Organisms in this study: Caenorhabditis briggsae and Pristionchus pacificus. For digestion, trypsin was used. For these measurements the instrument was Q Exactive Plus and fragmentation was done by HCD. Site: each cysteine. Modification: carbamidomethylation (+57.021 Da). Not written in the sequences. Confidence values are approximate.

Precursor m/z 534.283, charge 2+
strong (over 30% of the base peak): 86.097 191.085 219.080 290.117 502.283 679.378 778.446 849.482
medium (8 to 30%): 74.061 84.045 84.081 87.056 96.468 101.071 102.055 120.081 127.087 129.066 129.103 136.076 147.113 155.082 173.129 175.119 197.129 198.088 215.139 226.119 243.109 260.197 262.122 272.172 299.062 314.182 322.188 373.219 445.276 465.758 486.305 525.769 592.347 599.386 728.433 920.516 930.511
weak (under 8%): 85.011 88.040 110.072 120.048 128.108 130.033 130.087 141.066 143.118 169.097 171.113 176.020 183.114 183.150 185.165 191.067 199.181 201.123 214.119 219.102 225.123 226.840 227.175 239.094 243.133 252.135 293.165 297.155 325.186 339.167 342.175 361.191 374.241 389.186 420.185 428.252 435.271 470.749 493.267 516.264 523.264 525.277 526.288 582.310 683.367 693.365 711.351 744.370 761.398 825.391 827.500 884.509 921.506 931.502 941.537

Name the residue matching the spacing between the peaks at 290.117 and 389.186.
The step is 99.069; valine (V) has residue mass 99.068 and matches it.

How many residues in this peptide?
Residue count: 10.

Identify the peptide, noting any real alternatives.
M(ox)AAVSFANLK
Reliability: very strong

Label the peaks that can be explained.
  84.081 Imm-K-NH3
  86.097 Imm-L/I
  87.056 Imm-N
  120.048 a1
  120.081 Imm-F
  129.103 y1-H2O
  130.087 y1-NH3
  143.118 internal AV-CO
  147.113 y1
  155.082 b2-CH4SO
  171.113 internal AV
  191.085 a2
  219.080 b2
  226.119 b3-CH4SO
  260.197 y2
  262.122 a3
  290.117 b3
  325.186 b4-CH4SO
  361.191 a4
  374.241 y3
  389.186 b4
  420.185 internal SFAN
  428.252 y4-NH3
  445.276 y4
  502.283 prec-CH4SO²⁺
  525.277 prec-H2O²⁺
  525.769 prec-NH3²⁺
  592.347 y5
  679.378 y6
  744.370 b8-CH4SO
  778.446 y7
  849.482 y8
  920.516 y9

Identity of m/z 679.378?
It is y6 at m/z 679.378: the last 6 residues (SFANLK), charge 1+.

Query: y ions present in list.
y1, y2, y3, y4, y5, y6, y7, y8 and y9.

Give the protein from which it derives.
transketolase (L5515_011620, A0AAE9ETK4, Caenorhabditis briggsae), residues 428 to 437 (shared; other genes: 2).

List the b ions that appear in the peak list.
b2, b3 and b4.